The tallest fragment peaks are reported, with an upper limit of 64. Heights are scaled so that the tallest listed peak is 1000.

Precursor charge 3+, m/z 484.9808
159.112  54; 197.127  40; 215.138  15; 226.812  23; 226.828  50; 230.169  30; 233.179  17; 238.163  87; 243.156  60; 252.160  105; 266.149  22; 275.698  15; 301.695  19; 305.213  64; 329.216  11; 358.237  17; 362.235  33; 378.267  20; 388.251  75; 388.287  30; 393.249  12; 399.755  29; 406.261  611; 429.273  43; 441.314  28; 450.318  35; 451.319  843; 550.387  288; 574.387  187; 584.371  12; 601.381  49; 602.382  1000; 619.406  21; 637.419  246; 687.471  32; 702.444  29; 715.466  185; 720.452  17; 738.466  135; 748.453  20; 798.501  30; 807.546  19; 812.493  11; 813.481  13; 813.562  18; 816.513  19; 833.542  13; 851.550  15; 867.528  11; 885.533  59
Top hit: [TMTpro]-TPVLTSVK[TMTpro]
P(correct): 0.99
Mods: a TMTpro tag on the N-terminus and a TMTpro tag on K8 | Calculated mass: 1451.9209 Da | Intensity explained: 80% | Backbone bonds with an ion: 6 of 7 | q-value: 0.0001
Fragment annotation:
mz,ion
451.319,y1
550.387,y2
275.698,y2(2+)
637.419,y3
738.466,y4
851.550,y5
406.261,b1
602.382,b3
715.466,b4
816.513,b5
619.406,y3-H2O
720.452,y4-H2O
833.542,y5-H2O
584.371,b3-H2O
798.501,b5-H2O
885.533,b6-H2O
378.267,a1
574.387,a3
687.471,a4
197.127,PV internal
215.138,LT internal
305.213,whole tag

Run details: Proteins were cut into peptides with trypsin. The instrument was Orbitrap Fusion Lumos.